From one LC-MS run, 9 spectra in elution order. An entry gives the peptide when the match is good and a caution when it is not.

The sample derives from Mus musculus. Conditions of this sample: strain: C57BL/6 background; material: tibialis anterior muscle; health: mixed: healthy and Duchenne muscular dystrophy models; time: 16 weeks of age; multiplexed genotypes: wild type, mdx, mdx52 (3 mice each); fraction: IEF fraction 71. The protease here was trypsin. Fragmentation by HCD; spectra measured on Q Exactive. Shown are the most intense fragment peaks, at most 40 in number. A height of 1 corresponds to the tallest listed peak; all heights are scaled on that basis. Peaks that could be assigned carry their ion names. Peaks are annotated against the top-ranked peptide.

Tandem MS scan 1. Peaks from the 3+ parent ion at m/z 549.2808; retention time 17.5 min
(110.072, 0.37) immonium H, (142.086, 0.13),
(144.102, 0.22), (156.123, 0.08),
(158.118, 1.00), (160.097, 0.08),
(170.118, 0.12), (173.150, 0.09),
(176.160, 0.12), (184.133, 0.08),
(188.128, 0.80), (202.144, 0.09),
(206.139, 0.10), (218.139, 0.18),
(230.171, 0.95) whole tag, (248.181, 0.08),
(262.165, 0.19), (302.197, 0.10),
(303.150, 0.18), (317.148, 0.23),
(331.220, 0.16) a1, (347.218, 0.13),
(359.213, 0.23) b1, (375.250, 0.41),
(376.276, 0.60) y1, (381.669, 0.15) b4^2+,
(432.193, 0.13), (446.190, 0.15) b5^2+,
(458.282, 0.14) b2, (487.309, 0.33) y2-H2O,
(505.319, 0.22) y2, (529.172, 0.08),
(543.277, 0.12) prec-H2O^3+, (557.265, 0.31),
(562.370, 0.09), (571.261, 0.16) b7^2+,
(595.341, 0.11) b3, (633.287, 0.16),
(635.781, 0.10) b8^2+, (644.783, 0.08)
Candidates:
- [TMT6plex]-EVHEELHEK[TMT6plex] and a calcium ion in place of two protons (+37.947 Da), position not fixed by the fragments (fairly confident)

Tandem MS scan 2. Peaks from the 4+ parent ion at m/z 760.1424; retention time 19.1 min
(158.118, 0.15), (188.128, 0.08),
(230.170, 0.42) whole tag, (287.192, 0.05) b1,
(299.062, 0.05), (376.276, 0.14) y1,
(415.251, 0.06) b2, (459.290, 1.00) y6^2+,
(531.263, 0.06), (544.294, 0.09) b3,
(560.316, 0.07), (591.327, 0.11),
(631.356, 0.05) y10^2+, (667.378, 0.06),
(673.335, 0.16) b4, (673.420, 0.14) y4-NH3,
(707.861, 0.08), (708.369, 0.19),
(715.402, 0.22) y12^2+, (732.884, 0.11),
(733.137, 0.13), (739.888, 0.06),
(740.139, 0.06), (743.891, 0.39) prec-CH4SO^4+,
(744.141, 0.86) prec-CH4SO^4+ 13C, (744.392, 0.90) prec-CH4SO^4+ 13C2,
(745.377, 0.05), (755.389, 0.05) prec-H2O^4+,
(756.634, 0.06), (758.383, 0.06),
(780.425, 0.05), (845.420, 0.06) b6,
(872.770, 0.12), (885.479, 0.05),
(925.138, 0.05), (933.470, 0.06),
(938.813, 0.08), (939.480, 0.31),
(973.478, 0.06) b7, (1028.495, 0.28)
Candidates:
- [TMT6plex]-GQEEATQTTM[Oxidation]REPAATGDVQGTRK[TMT6plex] as its M+1 isotope (fairly confident)
Theoretical neutral mass: 3035.5348 Da
Explained intensity: 66%

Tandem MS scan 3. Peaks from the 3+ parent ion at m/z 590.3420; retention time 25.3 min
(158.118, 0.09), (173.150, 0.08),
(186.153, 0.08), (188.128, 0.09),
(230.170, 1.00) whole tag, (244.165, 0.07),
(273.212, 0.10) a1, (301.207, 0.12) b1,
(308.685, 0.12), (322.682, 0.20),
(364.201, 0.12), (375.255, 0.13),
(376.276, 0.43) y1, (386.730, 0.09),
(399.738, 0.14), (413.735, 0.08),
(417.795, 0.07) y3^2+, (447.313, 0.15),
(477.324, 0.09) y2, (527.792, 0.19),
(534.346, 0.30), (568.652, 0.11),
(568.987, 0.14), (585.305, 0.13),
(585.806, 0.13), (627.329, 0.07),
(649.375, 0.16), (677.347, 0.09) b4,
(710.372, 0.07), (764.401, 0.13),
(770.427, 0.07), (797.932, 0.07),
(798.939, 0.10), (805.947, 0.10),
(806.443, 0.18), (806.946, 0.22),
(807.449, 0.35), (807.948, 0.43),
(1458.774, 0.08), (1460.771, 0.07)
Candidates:
- [TMT6plex]-AGW[Trp->Kynurenin]EEEK[TMT6plex]TK[TMT6plex] (tentative)

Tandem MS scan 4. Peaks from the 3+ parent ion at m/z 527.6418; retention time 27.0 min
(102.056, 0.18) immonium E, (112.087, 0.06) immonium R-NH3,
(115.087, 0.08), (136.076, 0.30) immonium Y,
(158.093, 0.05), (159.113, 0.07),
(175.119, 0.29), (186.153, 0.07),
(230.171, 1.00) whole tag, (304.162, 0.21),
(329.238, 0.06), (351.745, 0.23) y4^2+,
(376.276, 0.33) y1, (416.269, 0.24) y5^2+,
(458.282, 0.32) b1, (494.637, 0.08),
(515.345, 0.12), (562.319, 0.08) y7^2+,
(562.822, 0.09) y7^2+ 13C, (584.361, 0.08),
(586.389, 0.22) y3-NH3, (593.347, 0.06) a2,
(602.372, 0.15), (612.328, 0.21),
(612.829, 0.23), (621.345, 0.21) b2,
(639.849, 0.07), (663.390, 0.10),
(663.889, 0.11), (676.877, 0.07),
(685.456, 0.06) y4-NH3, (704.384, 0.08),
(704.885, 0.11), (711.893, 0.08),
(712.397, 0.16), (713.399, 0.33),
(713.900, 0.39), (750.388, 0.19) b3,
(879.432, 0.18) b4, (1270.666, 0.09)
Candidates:
- [TMT6plex]-K[Succinyl]YEEVARK[TMT6plex] (fairly confident)
Theoretical neutral mass: 1579.8976 Da
Explained intensity: 53%

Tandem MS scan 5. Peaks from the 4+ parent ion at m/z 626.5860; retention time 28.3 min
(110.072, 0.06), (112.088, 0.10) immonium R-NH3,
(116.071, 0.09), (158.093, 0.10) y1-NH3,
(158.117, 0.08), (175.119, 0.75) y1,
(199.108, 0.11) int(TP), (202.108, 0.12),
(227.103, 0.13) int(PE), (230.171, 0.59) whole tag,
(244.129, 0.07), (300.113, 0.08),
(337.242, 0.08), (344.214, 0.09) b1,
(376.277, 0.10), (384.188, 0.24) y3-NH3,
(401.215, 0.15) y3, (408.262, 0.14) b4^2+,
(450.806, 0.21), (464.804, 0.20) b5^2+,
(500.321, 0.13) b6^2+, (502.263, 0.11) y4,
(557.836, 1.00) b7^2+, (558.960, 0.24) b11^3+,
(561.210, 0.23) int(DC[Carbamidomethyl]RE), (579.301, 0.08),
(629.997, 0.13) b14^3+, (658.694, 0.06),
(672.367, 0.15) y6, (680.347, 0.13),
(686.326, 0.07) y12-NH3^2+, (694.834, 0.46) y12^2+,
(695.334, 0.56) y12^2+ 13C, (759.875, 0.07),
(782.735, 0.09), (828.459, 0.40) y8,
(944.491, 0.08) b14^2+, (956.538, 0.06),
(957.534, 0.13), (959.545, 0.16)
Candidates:
- [TMT6plex]-NK[TMT6plex]GGLADC[Carbamidomethyl]REN[Deamidated]GVGITPER as its M+1 isotope (fairly confident)
Theoretical neutral mass: 2501.3062 Da
Explained intensity: 78%

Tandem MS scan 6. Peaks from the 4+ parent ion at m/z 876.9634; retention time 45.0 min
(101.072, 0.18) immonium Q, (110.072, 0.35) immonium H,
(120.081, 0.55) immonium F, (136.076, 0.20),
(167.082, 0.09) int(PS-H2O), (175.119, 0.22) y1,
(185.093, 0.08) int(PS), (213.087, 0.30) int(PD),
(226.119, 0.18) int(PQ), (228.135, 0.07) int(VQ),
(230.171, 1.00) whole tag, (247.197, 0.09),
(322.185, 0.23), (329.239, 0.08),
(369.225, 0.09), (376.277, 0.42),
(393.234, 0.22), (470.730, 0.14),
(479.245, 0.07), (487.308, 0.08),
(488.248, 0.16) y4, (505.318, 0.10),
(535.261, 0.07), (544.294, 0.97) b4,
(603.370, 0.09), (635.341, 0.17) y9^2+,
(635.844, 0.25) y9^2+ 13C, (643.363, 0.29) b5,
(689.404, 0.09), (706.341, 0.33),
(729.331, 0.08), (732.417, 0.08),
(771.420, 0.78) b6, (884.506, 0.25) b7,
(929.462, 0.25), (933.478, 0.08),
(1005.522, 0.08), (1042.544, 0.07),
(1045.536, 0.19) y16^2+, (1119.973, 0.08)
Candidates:
- [TMT6plex]-GGAEVQIFAPDVPQMHVIDHTK[TMT6plex]GEPSER as its M+2 isotope (fairly confident)
Theoretical neutral mass: 3501.8080 Da
Explained intensity: 67%

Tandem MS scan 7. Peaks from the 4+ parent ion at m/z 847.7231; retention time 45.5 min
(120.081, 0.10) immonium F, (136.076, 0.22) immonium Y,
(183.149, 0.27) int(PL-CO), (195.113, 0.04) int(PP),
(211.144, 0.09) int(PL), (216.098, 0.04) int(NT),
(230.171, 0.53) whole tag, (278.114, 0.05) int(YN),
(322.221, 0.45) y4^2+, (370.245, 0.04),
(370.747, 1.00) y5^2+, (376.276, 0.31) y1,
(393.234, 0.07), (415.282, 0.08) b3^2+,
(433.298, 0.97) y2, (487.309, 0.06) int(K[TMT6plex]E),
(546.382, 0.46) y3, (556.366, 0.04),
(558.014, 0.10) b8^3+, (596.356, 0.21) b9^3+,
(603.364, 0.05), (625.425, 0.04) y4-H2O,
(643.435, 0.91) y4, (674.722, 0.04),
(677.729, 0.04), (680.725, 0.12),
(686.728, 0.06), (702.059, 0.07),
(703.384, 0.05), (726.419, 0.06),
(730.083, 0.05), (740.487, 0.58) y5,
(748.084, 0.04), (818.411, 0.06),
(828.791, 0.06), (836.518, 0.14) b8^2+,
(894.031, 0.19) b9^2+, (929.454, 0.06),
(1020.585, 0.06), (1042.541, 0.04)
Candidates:
- [TMT6plex]-LK[TMT6plex]EIEK[TMT6plex]QDDM[Oxidation]TSFYNTPPLGK[TMT6plex] as its M+1 isotope (leaning)
- [TMT6plex]-LK[TMT6plex]EIEK[TMT6plex]QDDM[Oxidation]TSFYN[Deamidated]TPPLGK[TMT6plex] (doubtful)
Either deamidation, or the instrument picked a heavier isotope.

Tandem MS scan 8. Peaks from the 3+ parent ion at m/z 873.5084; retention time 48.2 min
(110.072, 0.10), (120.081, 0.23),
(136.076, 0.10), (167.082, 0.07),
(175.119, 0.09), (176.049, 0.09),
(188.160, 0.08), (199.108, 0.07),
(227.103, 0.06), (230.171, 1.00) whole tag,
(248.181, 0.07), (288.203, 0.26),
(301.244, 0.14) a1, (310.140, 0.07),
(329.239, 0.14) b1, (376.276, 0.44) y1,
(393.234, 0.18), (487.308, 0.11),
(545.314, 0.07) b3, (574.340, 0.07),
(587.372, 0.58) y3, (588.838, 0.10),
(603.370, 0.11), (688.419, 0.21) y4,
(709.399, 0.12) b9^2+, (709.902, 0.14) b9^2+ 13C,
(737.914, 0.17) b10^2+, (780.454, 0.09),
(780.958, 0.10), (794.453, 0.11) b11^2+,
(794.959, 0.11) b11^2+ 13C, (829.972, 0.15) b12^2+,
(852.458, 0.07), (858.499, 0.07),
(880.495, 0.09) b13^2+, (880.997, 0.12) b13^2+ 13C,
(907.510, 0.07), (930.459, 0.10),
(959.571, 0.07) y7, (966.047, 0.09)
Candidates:
- [TMT6plex]-VSESEGK[TMT6plex]LEGLATAVTPNK[TMT6plex] as its M+1 isotope (confident)
Theoretical neutral mass: 2616.4943 Da
Explained intensity: 60%

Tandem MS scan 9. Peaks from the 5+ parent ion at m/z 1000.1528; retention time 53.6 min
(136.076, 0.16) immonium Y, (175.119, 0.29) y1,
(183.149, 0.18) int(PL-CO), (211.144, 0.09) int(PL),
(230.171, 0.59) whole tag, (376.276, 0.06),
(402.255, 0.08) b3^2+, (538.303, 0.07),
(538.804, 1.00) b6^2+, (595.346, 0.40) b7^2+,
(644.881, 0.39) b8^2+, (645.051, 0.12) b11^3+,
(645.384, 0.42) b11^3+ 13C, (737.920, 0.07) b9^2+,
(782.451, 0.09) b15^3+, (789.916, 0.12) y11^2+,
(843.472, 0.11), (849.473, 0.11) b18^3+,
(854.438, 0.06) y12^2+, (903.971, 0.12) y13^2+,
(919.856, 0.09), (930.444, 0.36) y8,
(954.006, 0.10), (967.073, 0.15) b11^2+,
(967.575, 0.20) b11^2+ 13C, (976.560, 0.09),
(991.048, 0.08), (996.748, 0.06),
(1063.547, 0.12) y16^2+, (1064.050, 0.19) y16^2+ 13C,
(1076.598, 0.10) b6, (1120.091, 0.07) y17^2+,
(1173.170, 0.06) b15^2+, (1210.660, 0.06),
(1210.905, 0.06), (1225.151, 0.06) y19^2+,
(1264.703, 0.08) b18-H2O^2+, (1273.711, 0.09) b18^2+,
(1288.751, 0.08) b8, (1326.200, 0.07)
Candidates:
- [TMT6plex]-SK[TMT6plex]ESADLVWTK[TMT6plex]PLSDGGSPILGYVVEYQK[TMT6plex]PGTAQWDR as its M+2 isotope (fairly confident)
Theoretical neutral mass: 4993.7001 Da
Explained intensity: 87%